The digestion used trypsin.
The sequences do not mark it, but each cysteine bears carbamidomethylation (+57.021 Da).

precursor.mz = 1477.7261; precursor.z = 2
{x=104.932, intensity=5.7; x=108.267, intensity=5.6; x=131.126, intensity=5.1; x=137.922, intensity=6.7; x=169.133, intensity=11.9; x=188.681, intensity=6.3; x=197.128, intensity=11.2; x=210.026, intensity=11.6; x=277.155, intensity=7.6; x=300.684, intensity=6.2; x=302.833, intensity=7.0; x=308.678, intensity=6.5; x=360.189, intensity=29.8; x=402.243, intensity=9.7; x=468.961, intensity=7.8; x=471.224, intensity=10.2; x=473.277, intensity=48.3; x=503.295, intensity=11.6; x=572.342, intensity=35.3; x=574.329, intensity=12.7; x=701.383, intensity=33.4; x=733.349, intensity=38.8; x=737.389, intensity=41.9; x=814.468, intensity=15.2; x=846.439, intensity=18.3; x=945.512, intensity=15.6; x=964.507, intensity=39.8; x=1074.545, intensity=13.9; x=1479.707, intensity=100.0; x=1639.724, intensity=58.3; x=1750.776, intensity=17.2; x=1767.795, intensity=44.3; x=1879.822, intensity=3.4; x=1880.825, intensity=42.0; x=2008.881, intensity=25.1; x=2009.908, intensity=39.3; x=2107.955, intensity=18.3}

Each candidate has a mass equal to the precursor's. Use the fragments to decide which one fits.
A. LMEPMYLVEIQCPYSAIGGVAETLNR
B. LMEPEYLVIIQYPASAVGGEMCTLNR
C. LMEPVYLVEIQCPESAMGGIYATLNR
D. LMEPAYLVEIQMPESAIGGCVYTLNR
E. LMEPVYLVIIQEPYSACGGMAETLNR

Option C, LMEPVYLVEIQCPESAMGGIYATLNR. Matched b and y fragment ions: 4 for A, 3 for B, 14 for C, 3 for D and 7 for E.

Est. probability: 99%
Assignments: y3 at 402.243, y4 at 503.295, y5 at 574.329, y6 at 737.389, y9 at 964.507, y14 at 1479.707, y15 at 1639.724, y16 at 1767.795, y18 at 2009.908, b4 at 471.224, b6 at 733.349, b7 at 846.439, b8 at 945.512, b9 at 1074.545, y16-NH3 at 1750.776, int PV-CO at 169.133, int PV at 197.128, int YL at 277.155, int PVY at 360.189, int PVYLV at 572.342, int PVYLVE at 701.383